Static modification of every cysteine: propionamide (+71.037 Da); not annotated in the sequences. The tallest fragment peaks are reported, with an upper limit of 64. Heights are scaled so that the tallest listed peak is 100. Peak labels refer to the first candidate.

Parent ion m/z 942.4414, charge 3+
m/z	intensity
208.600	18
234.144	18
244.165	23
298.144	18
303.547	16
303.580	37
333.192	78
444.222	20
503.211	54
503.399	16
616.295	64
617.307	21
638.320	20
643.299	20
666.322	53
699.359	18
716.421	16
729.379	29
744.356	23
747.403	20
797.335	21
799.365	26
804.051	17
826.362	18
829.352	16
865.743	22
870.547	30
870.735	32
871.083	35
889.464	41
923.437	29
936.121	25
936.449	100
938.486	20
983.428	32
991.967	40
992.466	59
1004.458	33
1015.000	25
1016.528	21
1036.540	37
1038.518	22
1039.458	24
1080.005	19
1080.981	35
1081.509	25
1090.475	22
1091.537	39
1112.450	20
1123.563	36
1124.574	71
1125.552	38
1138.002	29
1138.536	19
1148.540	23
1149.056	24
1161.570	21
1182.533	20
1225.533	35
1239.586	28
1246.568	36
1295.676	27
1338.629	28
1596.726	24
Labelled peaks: y2 333.19 | y6 747.40 | y8 889.46 | y10 1091.54 | y20++ 1080.01 | y21++ 1148.54 | b6 666.32 | b9 983.43 | b10 1112.45 | b11 1225.53 | b12 1338.63 | b15 1596.73 | b20++ 1039.46 | b24++ 1246.57 | y3-H2O 444.22 | y6-H2O 729.38 | b3-H2O 298.14 | b21-H2O++ 1080.98 | b22-NH3++ 1138.00 | a6 638.32 | precursor-H2O+++ 936.12 | precursor-NH3+++ 936.45
Candidate: VDTVNHMADELINSGHSDAATIAEWK selected as M+1
Match confidence: 90%
Elemental formula: C120H186N34O43S
Theoretical neutral mass: 2823.3134 Da
Cleavages seen: 11 of 25
Protein's organism: Bos taurus
Stretches of unproven order: V1-N5, M7-D9, N13-G15, S17-D18, T21-E24, W25-K26

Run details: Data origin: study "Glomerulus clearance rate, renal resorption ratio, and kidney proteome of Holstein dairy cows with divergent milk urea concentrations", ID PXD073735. Organism(s): Bos taurus. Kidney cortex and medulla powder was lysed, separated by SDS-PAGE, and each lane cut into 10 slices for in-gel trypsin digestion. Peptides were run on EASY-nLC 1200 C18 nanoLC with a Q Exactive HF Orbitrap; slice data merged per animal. Sample details: strain: German Holstein; material: kidney cortex and medulla; medium: total mixed ration, 15% crude protein. Peptides were generated by digestion with trypsin. Analysis was carried out on Q Exactive HF.